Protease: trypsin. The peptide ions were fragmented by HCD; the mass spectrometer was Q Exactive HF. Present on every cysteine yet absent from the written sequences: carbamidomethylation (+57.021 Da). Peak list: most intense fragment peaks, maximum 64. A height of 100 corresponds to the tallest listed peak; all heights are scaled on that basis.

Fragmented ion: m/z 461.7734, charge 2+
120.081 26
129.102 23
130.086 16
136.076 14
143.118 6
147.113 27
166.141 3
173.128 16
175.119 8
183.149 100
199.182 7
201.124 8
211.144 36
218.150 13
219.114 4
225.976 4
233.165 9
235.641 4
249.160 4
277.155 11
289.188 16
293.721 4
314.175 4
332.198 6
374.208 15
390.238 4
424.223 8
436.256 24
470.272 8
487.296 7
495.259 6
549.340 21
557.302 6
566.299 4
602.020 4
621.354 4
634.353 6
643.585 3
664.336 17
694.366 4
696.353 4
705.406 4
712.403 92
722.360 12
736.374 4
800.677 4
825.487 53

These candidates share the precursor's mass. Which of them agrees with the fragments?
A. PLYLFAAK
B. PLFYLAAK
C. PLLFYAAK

Result: A, PLYLFAAK. b and y ions with a match: 10 for A, 8 for B and 8 for C.

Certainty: high, 99%
Assignments: 120.081 is F immonium, 129.102 is y1-H2O, 130.086 is y1-NH3, 136.076 is Y immonium, 147.113 is y1, 183.149 is a2, 201.124 is y2-NH3, 211.144 is b2, 218.150 is y2, 219.114 is int. FA, 249.160 is int. LY-CO, 277.155 is int. LY, 289.188 is y3, 332.198 is int. LFA, 374.208 is b3, 390.238 is int. LYL, 424.223 is int. YLF, 436.256 is y4, 487.296 is b4, 495.259 is int. YLFA, 549.340 is y5, 712.403 is y6, 825.487 is y7